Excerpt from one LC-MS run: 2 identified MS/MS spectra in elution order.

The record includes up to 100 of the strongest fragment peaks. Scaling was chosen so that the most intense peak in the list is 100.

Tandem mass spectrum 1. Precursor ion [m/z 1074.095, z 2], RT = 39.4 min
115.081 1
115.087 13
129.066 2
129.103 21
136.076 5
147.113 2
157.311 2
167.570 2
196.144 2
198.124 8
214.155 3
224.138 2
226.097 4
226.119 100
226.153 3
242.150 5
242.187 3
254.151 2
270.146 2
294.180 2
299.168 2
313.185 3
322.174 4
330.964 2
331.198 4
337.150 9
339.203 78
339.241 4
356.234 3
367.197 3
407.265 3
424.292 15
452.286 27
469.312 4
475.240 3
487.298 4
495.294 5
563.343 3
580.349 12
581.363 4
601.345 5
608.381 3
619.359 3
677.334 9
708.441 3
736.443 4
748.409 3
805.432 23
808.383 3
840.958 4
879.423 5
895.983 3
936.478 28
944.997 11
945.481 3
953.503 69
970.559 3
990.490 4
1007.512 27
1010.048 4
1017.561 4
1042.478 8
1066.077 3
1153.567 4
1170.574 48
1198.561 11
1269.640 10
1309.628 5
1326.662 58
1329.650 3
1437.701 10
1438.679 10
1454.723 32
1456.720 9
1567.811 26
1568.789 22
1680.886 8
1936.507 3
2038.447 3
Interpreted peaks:
mz,ion
226.12,int PQ
339.20,int PQL
953.50,y17^2+
1326.66,y12
1170.57,y10
1454.72,y13
936.48,y8
452.29,int PQLL
1007.51,y9
1567.81,y14
805.43,y7
129.10,y1-H2O
580.35,int PQLLQ
945.00,y17-NH3^2+
1269.64,y11
1437.70,y13-NH3
1680.89,y15
198.12,int PQ-CO
242.15,int QL
601.35,y5
1309.63,y12-NH3
136.08,immonium Y
331.20,y3
339.24,b3
840.96,y15^2+
487.30,y4
1017.56,y18^2+
990.49,y9-NH3
242.19,b2
475.24,int GFNR
895.98,y16-H2O^2+
748.41,y6
226.15,int KP
313.19,y3-H2O
214.16,int QL-CO
147.11,y1
Candidates, best first:
1. LKPQLLQGVYAMGFNRPSK, 99%
Modifications: none; Molecular formula: C98H159N27O25S; Explained intensity: 76%

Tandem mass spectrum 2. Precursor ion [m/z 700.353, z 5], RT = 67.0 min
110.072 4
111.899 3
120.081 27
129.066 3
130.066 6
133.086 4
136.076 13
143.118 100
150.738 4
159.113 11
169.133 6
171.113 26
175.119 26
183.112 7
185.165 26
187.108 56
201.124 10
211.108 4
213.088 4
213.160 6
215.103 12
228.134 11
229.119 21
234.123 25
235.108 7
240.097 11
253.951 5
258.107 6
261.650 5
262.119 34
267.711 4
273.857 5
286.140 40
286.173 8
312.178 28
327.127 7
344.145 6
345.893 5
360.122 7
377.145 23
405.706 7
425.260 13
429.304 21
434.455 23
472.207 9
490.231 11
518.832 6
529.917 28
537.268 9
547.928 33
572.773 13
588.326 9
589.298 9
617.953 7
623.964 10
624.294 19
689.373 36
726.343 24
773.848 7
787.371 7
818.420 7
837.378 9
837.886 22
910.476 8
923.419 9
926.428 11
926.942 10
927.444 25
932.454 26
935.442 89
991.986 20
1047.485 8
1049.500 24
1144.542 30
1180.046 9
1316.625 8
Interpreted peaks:
mz,ion
143.12,a2
935.44,y16^2+
187.11,int VS
286.14,b3
689.37,y5
262.12,int NF
1144.54,y9
312.18,y2
120.08,immonium F
171.11,b2
185.17,int VI-CO
175.12,y1
932.45,y7
234.12,int NF-CO
1049.50,y18^2+
377.15,int NFD
229.12,int ID
991.99,y17^2+
624.29,b6-H2O
572.77,y9^2+
425.26,y3
136.08,immonium Y
215.10,int DV
159.11,int VS-CO
228.13,int QV
490.23,int INFD
926.43,y16-H2O^2+
240.10,int EQ-H2O
623.96,y16^3+
201.12,int ID-CO
1180.05,y20^2+
472.21,int DVEQ
837.38,y14^2+
588.33,y4
1047.49,y8
818.42,y6
344.15,int DVE
213.16,int VI
258.11,int EQ
213.09,int PD
110.07,immonium H
Candidates, best first:
1. GIDVEQVSVVINFDLPVDKDGNPDNETYLHR, 99%
Modifications: none; Molecular formula: C153H237N41O53; Explained intensity: 71%

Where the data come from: Sample organism: Homo sapiens. Digested with trypsin. The fragments were produced by HCD.